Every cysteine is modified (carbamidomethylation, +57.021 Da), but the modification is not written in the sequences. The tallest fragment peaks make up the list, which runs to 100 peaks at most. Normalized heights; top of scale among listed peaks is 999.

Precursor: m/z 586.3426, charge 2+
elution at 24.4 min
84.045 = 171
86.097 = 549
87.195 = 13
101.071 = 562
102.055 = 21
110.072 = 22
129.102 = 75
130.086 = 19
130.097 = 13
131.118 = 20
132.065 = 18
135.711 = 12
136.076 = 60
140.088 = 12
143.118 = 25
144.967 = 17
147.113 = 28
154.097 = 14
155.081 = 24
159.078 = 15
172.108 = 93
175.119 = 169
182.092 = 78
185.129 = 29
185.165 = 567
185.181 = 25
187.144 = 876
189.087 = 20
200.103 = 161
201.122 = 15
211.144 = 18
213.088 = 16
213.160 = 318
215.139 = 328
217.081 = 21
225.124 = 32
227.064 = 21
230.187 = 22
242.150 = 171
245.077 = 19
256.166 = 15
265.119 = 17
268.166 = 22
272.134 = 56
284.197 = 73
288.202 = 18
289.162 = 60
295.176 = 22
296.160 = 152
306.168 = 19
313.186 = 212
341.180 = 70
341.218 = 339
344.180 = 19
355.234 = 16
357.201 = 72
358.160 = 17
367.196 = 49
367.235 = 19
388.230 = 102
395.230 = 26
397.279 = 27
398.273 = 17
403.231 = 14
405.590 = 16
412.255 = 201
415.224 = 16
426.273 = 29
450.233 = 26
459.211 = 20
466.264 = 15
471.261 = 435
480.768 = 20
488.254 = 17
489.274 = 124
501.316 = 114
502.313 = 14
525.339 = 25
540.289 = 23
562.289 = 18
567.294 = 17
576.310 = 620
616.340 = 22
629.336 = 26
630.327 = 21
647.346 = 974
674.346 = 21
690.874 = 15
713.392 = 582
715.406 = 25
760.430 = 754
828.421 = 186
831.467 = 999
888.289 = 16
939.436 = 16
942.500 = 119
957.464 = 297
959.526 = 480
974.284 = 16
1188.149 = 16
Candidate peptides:
1) VLQALASTVNR, 99%
Modified residues: none
Precursor error: -1.2 ppm
Backbone bonds with an ion: 9 of 10
From protein: Small ribosomal subunit protein mS39 (PTCD3, Q96EY7)
Location: 70-80
Protein's organism: Homo sapiens
Observed mass: 1170.671 Da
Residues the ladder does not order: V1-L2
Ions assigned: 831.467 [y(8)]; 647.346 [y(6)]; 760.430 [y(7)]; 576.310 [y(5)]; 185.165 [a(2)]; 101.071 [imm Q]; 86.097 [imm L/I]; 959.526 [y(9)]; 341.218 [b(3)]; 213.160 [b(2)]; 313.186 [internal LQA]; 412.255 [b(4)]; 242.150 [internal LQ]; 84.045 [imm Q-NH3]; 175.119 [y(1)]; 200.103 [internal QA]; 489.274 [y(4)]; 942.500 [y(9)-NH3]; 388.230 [y(3)]; 172.108 [internal QA-CO]; 289.162 [y(2)]; 272.134 [y(2)-NH3]; 185.129 [internal AL]; 426.273 [internal LQAL]; 629.336 [y(6)-H2O]; 395.230 [b(4)-NH3]; 525.339 [b(5)]; 189.087 [internal ST]; 256.166 [internal ALA]; 201.122 [internal TV]; 159.078 [internal AS]

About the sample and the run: The sample was sourced from Homo sapiens. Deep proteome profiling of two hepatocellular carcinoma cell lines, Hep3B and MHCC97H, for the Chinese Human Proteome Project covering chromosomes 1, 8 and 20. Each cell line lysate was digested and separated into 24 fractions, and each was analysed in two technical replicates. Conditions of this sample: run type: fraction series; strain: Hep3B; material: cells; health: hepatocellular carcinoma; method: Q Exactive, data-dependent LC-MS/MS; fraction: fraction 18. The data were collected using HCD fragmentation.